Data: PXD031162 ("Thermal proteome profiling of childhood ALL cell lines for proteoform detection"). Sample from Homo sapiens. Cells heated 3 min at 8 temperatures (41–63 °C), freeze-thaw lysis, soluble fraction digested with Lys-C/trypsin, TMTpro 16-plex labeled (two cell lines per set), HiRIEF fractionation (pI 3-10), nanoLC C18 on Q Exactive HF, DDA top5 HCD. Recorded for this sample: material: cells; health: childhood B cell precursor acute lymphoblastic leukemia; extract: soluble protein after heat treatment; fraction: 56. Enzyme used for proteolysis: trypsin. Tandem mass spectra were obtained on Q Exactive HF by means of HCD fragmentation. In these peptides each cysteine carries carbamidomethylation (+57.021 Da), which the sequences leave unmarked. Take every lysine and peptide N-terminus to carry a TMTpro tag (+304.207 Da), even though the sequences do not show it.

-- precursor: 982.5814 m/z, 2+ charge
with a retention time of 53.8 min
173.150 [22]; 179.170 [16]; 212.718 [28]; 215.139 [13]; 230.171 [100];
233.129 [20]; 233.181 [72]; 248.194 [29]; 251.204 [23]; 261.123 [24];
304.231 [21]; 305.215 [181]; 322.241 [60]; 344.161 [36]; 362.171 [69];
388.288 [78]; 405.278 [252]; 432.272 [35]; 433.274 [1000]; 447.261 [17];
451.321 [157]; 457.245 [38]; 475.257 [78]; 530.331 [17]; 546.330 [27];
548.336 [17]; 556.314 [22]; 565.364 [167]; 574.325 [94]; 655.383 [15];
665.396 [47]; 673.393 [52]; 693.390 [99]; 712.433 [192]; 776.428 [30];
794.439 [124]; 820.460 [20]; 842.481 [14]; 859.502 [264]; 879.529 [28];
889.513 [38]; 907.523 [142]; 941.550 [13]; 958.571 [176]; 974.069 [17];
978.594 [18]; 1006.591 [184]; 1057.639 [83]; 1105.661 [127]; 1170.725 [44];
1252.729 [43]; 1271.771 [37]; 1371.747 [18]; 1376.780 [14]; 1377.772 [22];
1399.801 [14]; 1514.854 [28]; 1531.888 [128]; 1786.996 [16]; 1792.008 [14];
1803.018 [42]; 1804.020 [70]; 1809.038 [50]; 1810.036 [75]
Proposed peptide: QPYTLVVFFNK
Match probability: 99%
Next best: none found
Modifications: only the fixed ones | Chemical formula: C83[13C]14H148N16[15N]4O22 | Calculated mass: 1963.1428 Da | Share of listed intensity explained: 81% | Bond coverage: 10 of 10 | Species: Homo sapiens | Order not fixed by the main ion series: none
Peak assignments: 451.321 [y1], 565.364 [y2], 712.433 [y3], 859.502 [y4], 958.571 [y5], 1057.639 [y6], 1170.725 [y7], 1271.771 [y8], 1531.888 [y10], 433.274 [b1], 530.331 [b2], 693.390 [b3], 794.439 [b4], 907.523 [b5], 1006.591 [b6], 1105.661 [b7], 1252.729 [b8], 1399.801 [b9], 548.336 [y2-NH3], 842.481 [y4-NH3], 941.550 [y5-NH3], 1514.854 [y10-NH3], 776.428 [b4-H2O], 889.513 [b5-H2O], 405.278 [a1], 665.396 [a3], 879.529 [a5], 978.594 [a6], 974.069 [precursor-NH3^2], 215.139 [internal TL], 233.129 [internal PY-CO], 261.123 [internal PY], 344.161 [internal PYT-H2O], 362.171 [internal PYT], 475.257 [internal PYTL], 574.325 [internal PYTLV], 673.393 [internal PYTLVV], 305.215 [tag ion]